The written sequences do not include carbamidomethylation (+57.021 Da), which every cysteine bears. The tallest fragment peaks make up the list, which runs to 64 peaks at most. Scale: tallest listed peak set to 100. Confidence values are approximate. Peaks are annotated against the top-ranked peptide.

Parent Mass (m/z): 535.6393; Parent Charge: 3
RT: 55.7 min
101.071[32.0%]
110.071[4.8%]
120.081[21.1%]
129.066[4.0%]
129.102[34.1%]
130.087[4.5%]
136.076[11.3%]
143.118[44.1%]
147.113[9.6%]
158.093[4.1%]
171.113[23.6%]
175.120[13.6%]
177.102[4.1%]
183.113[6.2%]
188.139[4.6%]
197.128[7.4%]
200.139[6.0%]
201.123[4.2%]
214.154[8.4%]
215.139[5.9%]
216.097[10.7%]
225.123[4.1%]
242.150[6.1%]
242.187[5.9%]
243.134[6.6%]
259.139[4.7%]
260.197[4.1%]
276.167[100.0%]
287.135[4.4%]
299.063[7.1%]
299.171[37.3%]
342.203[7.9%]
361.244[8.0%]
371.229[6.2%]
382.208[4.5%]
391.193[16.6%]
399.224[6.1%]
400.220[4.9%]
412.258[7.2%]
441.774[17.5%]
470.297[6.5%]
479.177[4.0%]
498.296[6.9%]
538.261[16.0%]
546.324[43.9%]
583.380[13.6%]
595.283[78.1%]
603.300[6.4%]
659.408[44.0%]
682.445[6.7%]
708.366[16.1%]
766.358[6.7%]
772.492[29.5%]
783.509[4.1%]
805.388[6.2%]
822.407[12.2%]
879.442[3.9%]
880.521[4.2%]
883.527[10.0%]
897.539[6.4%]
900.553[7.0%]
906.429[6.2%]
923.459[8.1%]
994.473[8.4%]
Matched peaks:
ion	m/z
y1 +R	175.120
y2 +T	276.167
y3 +D	391.193
y4 +F	538.261
y5 +G	595.283
y6 +L	708.366
y7 +N	822.407
y8 +T	923.459
b2 +IK	242.187
b3 +E	371.229
b5 +LV	583.380
b6 +V	682.445
b8 +TN	897.539
y1-17	158.093
y2-17	259.139
y7-17	805.388
y8-17	906.429
b8-17	880.521
internal ELV	342.203
internal KELV	470.297
F immonium	120.081
First choice: IKELVVTNLGFDTR
Conf.: very high
PTMs: none | Chemical formula: C72H121N19O22 | Mass error: +1.7 ppm | Cleavages seen: 11 of 13 | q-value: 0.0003 | Protein match: ATP-dependent 6-phosphofructokinase, platelet type (Pfkp, P47860) | Species: Rattus norvegicus | Precursor neutral mass: 1603.896 Da | Order not fixed by the main ion series: I1-K2, L4-V5

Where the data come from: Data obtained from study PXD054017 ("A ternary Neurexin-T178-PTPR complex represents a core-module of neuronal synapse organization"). The study's record names Mus musculus and Rattus norvegicus. Proteolysis: trypsin.